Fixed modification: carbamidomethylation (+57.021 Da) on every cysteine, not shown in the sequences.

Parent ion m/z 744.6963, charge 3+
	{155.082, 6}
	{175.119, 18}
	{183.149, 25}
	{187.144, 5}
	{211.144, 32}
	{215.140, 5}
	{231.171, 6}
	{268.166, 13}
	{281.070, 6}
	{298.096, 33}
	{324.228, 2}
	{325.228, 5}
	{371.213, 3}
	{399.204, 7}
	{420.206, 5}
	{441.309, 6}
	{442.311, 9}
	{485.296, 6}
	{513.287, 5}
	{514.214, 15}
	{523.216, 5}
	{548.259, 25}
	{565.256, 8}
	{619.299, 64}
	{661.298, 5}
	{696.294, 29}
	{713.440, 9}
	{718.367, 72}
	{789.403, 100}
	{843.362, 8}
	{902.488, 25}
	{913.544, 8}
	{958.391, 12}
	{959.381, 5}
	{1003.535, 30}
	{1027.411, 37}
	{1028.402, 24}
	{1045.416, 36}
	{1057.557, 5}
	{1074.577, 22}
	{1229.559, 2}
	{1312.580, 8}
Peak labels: 175.119 is y1 | 420.206 is y3 | 548.259 is y4 | 619.299 is y5 | 718.367 is y6 | 789.403 is y7 | 902.488 is y8 | 1003.535 is y9 | 1074.577 is y10 | 298.096 is b2 | 565.256 is b5 | 696.294 is b6 | 843.362 is b7 | 958.391 is b8 | 1045.416 is b9 | 523.216 is b9(2+) | 1057.557 is y10-17 | 1027.411 is b9-18 | 514.214 is b9-18(2+) | 1312.580 is b12-18 | 183.149 is internal-PL-28 | 187.144 is internal-TL-28 | 211.144 is internal-PL | 215.140 is internal-TL | 268.166 is internal-PLG | 399.204 is internal-PLGM | 661.298 is internal-PLGMFD
Interpretation: CHPLGMFDSIATLAVAQNMR (confidence 0.99)
Modifications: only the fixed ones | Molecular formula: C95H154N28O28S3 | Precursor error: +0.9 ppm | Share of listed intensity explained: 86% | Backbone bonds with an ion: 15 of 19 | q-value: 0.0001

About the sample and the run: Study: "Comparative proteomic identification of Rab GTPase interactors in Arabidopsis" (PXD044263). The analysed material came from Arabidopsis thaliana. Conditions of this sample: strain: Col-0; material: roots; treatment: naphthyl acetic acid; dose: 5 µM; time: 3 days after treatment (17 days growth); medium: 0.3x Murashige and Skoog, 1% sucrose, liquid; extract: anti-GFP co-immunoprecipitation of crosslinked microsomes. Protease used: trypsin. The instrument was Q Exactive.